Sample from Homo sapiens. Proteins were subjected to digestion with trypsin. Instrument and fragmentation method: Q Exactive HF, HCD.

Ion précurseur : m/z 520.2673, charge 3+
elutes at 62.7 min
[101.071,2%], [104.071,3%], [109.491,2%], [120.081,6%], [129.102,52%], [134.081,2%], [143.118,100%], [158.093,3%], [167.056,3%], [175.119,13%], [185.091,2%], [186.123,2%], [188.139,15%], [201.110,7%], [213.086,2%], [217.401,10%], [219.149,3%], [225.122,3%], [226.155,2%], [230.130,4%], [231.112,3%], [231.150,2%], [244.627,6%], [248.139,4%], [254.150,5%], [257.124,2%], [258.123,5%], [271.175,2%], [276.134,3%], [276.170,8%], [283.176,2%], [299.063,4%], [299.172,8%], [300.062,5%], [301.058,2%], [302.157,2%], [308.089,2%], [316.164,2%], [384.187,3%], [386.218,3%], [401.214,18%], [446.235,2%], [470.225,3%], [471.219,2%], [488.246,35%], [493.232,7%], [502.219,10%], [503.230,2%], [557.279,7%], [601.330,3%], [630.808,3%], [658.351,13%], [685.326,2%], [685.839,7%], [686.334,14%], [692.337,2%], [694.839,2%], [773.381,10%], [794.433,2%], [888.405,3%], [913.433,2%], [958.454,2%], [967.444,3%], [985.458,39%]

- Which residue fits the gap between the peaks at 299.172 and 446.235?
  The interval measures 147.063 and matches phenylalanine (F), residue mass 147.068.

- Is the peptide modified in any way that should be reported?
  Yes. To be listed: carbamidomethylation on the N-terminus.

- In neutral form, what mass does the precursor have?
  (m/z − 1.00728) × 3 = 1557.780 Da.

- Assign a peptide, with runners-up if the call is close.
  (cam)-IQFKPDDGISPER
Posterior probability: 90%
Other candidates: n/a

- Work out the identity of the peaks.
  175.119 y1, 401.214 y3, 201.110 y3 2+, 488.246 y4, 244.627 y4 2+, 601.330 y5, 658.351 y6, 773.381 y7, 888.405 y8, 985.458 y9, 493.232 y9 2+, 557.279 y10 2+, 630.808 y11 2+, 694.839 y12 2+, 299.172 b2, 446.235 b3, 958.454 b8, 158.093 y1-NH3, 384.187 y3-NH3, 471.219 y4-NH3, 967.444 y9-H2O, 685.839 y12-H2O 2+, 686.334 y12-NH3 2+, 143.118 a1, 271.175 a2, 185.091 int SP, 213.086 int PD, 226.155 int KP, 248.139 int QF-CO, 276.134 int QF, 276.170 int FK, 101.071 immonium Q, 120.081 immonium F

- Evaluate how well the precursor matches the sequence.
  The error is +0.9 ppm, given a calculated m/z of 520.2669.

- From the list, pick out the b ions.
  b2, b3 and b8.

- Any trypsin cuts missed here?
  None.